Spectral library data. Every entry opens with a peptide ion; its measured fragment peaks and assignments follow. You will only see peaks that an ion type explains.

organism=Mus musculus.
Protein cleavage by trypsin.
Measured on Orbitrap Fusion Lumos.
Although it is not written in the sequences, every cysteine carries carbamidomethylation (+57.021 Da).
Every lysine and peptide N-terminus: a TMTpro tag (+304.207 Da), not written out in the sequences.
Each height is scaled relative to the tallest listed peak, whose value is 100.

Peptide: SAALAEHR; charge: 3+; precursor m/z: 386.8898
110.071 59 Imm-H
158.092 11 y(1)-NH3+
175.119 57 y(1)+
249.098 12 int(EH-H2O)
267.110 8 int(EH)
295.151 15 y(2)-NH3+
305.214 36 tag ion
312.178 59 y(2)+
338.146 6 int(AEH)
364.251 10 a(1)+
392.247 76 b(1)+
435.290 31 a(2)+
441.220 18 y(3)+
445.274 16 b(2)-H2O+
463.284 100 b(2)+
495.231 6 y(4)-NH3+
506.326 23 a(3)+
512.258 51 y(4)+
534.321 71 b(3)+
625.341 16 y(5)+
647.404 7 b(4)+
Conf.: confident, 99%

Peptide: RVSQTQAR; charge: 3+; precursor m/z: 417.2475
112.087 23 Imm-R-NH3
158.092 37 y(1)-NH3+
175.119 100 y(1)+
229.129 19 y(2)-NH3+
230.113 13 int(QT)
231.161 14 b(1)++
246.156 16 y(2)+
305.214 17 tag ion
357.188 12 y(3)-NH3+
374.215 17 y(3)+
475.262 44 y(4)+
543.357 18 b(2)-NH3+
586.294 20 y(5)-NH3+
603.321 24 y(5)+
673.327 13 y(6)-NH3+
690.353 87 y(6)+
789.420 86 y(7)+
Conf.: confident, 99%

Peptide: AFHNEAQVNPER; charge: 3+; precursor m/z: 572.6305
110.071 84 Imm-H
120.080 6 Imm-F
158.092 5 y(1)-NH3+
175.119 36 y(1)+
200.102 7 int(AQ)
227.102 9 int(PE)
244.093 6 int(NE)
252.109 6 int(HN)
305.214 17 tag ion
348.256 13 a(1)+
376.251 55 b(1)+
384.187 32 y(3)-NH3+
387.714 21 b(4)++
401.214 16 y(3)+
443.722 7 b(5)-NH3++
479.241 5 b(6)-NH3++
487.754 7 b(6)++
495.324 17 a(2)+
498.230 13 y(4)-NH3+
515.256 12 y(4)+
523.319 100 b(2)+
614.325 16 y(5)+
632.384 7 a(3)+
660.378 33 b(3)+
725.357 7 y(6)-NH3+
742.383 18 y(6)+
813.419 26 y(7)+
903.463 19 b(5)+
942.462 12 y(8)+
1056.505 24 y(9)+
Conf.: confident, 99%

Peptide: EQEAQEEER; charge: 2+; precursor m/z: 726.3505
158.092 25 y(1)-NH3+
175.119 100 y(1)+
304.161 85 y(2)+
305.214 41 tag ion
311.135 15 int(QEA-H2O)
329.145 24 int(QEA)
433.204 29 y(3)+
434.257 36 b(1)+
562.247 13 y(4)+
562.315 28 b(2)+
663.363 12 a(3)+
690.305 14 y(5)+
691.358 46 b(3)+
761.342 72 y(6)+
762.395 30 b(4)+
890.384 12 y(7)+
890.453 17 b(5)+
1001.416 16 y(8)-NH3+
1018.442 48 y(8)+
1451.693 84 prec+
Conf.: confident, 99%

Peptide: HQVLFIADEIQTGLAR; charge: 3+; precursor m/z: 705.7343
120.081 7 Imm-F
175.119 7 y(1)+
221.640 3 b(1)++
233.165 6 int(LF-CO)
261.160 3 int(LF)
305.214 4 tag ion
316.114 3 int(ADE)
414.278 6 a(1)+
416.262 4 y(4)+
517.309 8 y(5)+
542.337 10 a(2)+
570.332 100 b(2)+
606.342 13 b(8)-NH3++
641.405 29 a(3)+
645.367 12 y(6)+
669.400 81 b(3)+
754.489 8 a(4)+
758.451 13 y(7)+
782.484 44 b(4)+
869.481 4 y(8)-H2O+
887.494 19 y(8)+
901.558 5 a(5)+
929.553 13 b(5)+
1002.520 19 y(9)+
1073.558 36 y(10)+
1186.641 16 y(11)+
1333.709 14 y(12)+
1446.792 5 y(13)+
Conf.: confident, 99%

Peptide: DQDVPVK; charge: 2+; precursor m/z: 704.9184
244.093 3 int(QD)
305.214 18 tag ion
392.246 3 a(1)+
420.241 25 b(1)+
451.320 39 y(1)+
548.299 6 b(2)+
550.388 5 y(2)+
647.441 64 y(3)+
663.326 100 b(3)+
734.400 10 a(4)+
746.509 9 y(4)+
762.395 26 b(4)+
859.446 6 b(5)+
958.518 4 b(6)+
Conf.: confident, 99%